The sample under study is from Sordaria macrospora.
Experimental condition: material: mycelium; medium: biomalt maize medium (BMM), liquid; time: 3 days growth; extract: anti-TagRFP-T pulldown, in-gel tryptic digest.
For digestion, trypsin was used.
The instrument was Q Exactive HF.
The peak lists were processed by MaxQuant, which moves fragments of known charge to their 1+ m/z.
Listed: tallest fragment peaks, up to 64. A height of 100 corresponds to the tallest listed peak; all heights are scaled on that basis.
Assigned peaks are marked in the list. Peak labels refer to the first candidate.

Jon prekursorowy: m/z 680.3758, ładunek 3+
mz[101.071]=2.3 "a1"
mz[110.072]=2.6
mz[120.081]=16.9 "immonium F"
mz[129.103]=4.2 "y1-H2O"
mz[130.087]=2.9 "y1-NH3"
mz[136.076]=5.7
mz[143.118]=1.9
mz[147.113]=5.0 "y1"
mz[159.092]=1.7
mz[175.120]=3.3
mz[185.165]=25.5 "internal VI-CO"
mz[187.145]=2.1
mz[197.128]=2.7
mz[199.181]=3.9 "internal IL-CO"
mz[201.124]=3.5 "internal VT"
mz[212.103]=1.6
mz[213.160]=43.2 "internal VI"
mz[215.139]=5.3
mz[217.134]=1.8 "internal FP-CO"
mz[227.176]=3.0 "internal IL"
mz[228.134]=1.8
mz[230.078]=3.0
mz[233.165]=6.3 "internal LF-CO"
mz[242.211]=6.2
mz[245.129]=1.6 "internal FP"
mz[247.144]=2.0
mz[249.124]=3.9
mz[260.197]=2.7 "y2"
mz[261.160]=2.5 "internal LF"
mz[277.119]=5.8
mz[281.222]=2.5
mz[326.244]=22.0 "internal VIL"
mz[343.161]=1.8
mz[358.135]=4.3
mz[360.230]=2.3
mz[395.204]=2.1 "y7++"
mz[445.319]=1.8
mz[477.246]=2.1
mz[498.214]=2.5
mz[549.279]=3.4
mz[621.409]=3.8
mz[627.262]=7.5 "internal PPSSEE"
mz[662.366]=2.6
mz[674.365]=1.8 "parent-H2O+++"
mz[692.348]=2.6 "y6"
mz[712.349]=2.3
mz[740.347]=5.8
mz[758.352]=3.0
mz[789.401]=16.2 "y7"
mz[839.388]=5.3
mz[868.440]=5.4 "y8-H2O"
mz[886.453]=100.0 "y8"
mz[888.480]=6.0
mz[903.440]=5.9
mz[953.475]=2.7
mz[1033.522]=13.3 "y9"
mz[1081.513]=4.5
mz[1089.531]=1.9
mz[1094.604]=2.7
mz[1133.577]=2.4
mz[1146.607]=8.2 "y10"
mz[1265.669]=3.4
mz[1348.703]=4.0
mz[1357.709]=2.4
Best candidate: QPAVTPSVILFPPSSEELK [90%]
Mods: none | Explained intensity: 70% | Bonds covered: 7 of 18 | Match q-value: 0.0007 | Precursor neutral mass: 2038.106 Da | Order not shown by the fragments: Q1-I9, S14-E17